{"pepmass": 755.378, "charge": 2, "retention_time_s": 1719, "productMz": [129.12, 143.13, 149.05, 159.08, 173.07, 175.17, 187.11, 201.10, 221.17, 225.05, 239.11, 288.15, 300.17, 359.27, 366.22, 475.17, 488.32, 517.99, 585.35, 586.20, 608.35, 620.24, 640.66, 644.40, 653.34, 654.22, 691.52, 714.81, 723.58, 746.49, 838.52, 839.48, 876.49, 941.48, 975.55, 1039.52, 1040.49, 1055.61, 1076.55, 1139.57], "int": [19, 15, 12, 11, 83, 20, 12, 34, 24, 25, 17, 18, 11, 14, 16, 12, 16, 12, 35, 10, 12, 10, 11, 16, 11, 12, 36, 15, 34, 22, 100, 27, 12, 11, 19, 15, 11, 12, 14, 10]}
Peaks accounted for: 175.17 (y1), 187.11 (b2-H2O), 288.15 (b3-H2O or y2), 359.27 (y3), 488.32 (y4), 585.35 (y5), 586.20 (y5 13C), 644.40 (y12-H2O++ or a6), 653.34 (y12++), 654.22 (b6-H2O), 746.49 (parent-H2O++), 838.52 (y8), 839.48 (y8 13C), 975.55 (y9), 1076.55 (y10)
Candidate peptides:
* GM[Oxidation]TQTHPGVPEALR (prob. 99%)
Modifications: oxidation on M2; Calculated monoisotopic mass: 1508.7406 Da; Share of listed intensity explained: 42%; Backbone bonds with an ion: 8 of 13; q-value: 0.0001; Source protein: Glycogen debranching enzyme GlgX (glgX, A0QX62); Position in protein: 179-192; Species: Mycolicibacterium smegmatis; Measured neutral mass: 1508.741 Da; Residues the ladder does not order: G1-M2, T3-Q4, P7-V9, A12-L13

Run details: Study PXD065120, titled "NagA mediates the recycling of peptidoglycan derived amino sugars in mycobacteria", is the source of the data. Taxonomy: Mycolicibacterium smegmatis. Protease: trypsin. Instrument: Orbitrap Fusion. MS2 resolution: low (0.5 m/z tolerance).